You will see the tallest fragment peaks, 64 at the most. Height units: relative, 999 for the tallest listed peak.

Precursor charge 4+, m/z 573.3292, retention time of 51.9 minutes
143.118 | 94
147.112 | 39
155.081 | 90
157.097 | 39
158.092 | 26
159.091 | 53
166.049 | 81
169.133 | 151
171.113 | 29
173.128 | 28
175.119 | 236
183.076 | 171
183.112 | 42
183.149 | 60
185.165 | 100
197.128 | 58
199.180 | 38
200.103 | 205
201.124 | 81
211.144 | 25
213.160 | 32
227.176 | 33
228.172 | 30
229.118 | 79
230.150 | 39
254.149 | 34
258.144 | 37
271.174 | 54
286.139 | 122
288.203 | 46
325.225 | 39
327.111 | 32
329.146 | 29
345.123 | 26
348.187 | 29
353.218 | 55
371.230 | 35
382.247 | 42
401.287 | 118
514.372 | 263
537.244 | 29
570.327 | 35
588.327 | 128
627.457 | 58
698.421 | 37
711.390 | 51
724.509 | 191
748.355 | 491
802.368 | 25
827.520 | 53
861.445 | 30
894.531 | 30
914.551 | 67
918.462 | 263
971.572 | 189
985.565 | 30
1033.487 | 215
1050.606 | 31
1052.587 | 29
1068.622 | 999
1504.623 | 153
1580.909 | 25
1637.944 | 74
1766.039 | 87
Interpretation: AQEPVKGPVSTKPGSCPIILIR
Assignment confidence: 99%
Lower-ranked matches: none found
Formula: C102H176N28O29S | Theoretical neutral mass: 2289.2879 Da | Mass error: -0.1 ppm | Protein: Elafin (PI3, P19957) | Position in protein: 61-82 | Taxon: Homo sapiens | Precursor neutral mass: 2289.288 Da
Marked peaks:
143.118 | 94 [?]
147.112 | 39 [?]
155.081 | 90 [GP internal]
157.097 | 39 [?]
158.092 | 26 [y1-NH3]
159.091 | 53 [?]
166.049 | 81 [?]
169.133 | 151 [PV-CO internal]
171.113 | 29 [?]
173.128 | 28 [?]
175.119 | 236 [y1]
183.076 | 171 [b2-NH3]
183.112 | 42 [?]
183.149 | 60 [PI-CO internal]
185.165 | 100 [?]
197.128 | 58 [PV internal]
199.180 | 38 [II-CO internal]
200.103 | 205 [b2]
201.124 | 81 [?]
211.144 | 25 [PI internal]
213.160 | 32 [?]
227.176 | 33 [II internal]
228.172 | 30 [VK internal]
229.118 | 79 [?]
230.150 | 39 [TK internal]
254.149 | 34 [GPV internal]
258.144 | 37 [?]
271.174 | 54 [y2-NH3]
286.139 | 122 [?]
288.203 | 46 [y2]
325.225 | 39 [PVK internal]
327.111 | 32 [?]
329.146 | 29 [b3]
345.123 | 26 [PGSC internal]
348.187 | 29 [?]
353.218 | 55 [?]
371.230 | 35 [?]
382.247 | 42 [PVKG internal]
401.287 | 118 [y3]
514.372 | 263 [y4]
537.244 | 29 [?]
570.327 | 35 [?]
588.327 | 128 [?]
627.457 | 58 [y5]
698.421 | 37 [?]
711.390 | 51 [?]
724.509 | 191 [y6]
748.355 | 491 [?]
802.368 | 25 [?]
827.520 | 53 [y7]
861.445 | 30 [?]
894.531 | 30 [?]
914.551 | 67 [y8]
918.462 | 263 [?]
971.572 | 189 [y9]
985.565 | 30 [?]
1033.487 | 215 [?]
1050.606 | 31 [y10-H2O]
1052.587 | 29 [?]
1068.622 | 999 [y10]
1504.623 | 153 [?]
1580.909 | 25 [y15]
1637.944 | 74 [y16]
1766.039 | 87 [y17]

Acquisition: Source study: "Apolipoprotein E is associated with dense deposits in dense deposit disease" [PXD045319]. The sample analysed here came from Homo sapiens. The enzyme used for digestion was trypsin.